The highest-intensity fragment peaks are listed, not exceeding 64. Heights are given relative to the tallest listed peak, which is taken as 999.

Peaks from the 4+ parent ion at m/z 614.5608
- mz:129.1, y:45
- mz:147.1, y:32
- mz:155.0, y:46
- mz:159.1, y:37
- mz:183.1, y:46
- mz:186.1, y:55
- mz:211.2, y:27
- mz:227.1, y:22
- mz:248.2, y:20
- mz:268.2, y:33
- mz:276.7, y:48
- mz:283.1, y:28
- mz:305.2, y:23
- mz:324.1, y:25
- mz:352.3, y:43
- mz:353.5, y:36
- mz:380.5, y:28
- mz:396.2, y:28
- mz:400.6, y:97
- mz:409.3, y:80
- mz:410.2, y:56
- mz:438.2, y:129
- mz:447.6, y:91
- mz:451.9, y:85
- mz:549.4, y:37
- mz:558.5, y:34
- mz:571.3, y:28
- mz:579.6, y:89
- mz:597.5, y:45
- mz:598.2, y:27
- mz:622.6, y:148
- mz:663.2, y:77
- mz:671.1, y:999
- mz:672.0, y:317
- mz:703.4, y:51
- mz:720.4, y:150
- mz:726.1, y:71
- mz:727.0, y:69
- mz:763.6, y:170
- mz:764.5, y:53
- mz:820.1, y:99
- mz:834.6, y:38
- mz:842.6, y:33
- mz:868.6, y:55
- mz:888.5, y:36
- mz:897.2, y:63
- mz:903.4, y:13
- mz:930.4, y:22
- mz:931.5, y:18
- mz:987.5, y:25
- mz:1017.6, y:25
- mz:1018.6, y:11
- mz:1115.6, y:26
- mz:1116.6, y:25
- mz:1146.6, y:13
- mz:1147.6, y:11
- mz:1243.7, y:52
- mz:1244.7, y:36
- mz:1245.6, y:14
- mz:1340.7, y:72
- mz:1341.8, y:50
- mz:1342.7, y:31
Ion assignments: 129.1 [y1-H2O], 147.1 [y1], 248.2 [y2], 268.2 [b6^2], 409.3 [b9^2], 438.2 [b5], 447.6 [y11^3], 558.5 [b12^2], 579.6 [y15^3], 622.6 [y10^2], 663.2 [b7], 671.1 [y11^2], 703.4 [b8-NH3], 763.6 [y13^2], 820.1 [y14^2], 868.6 [y15^2], 888.5 [y7], 930.4 [b10], 987.5 [b11], 1017.6 [y8], 1018.6 [y8 13C], 1115.6 [b12], 1146.6 [y9], 1147.6 [y9 13C], 1243.7 [y10], 1244.7 [y10 13C], 1340.7 [y11], 1341.8 [y11 13C]
Proposed sequence: GGGHEPQGPLGQPPEEELERLTK - 0.99
Modifications: none; Cleavages seen: 14 of 22; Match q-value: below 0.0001; Source protein: Thyroid receptor-interacting protein 6 (Trip6, Q9Z1Y4); Position in protein: 243-265; Species: Mus musculus; Measured neutral mass: 2454.214 Da; Residues whose order the peaks leave open: G1-E5, E17-L21

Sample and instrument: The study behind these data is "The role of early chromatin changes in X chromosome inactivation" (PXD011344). Sample origin: Mus musculus. Experimental condition: strain: TX1072 female embryonic stem cell line or derived clone; material: embryonic stem cell nuclear extract; extract: anti-FLAG immunoprecipitation, on-bead digest. Protease for the digest: trypsin. MS/MS on Orbitrap Fusion, fragmentation by HCD. Fragment m/z values are accurate only to about 0.5.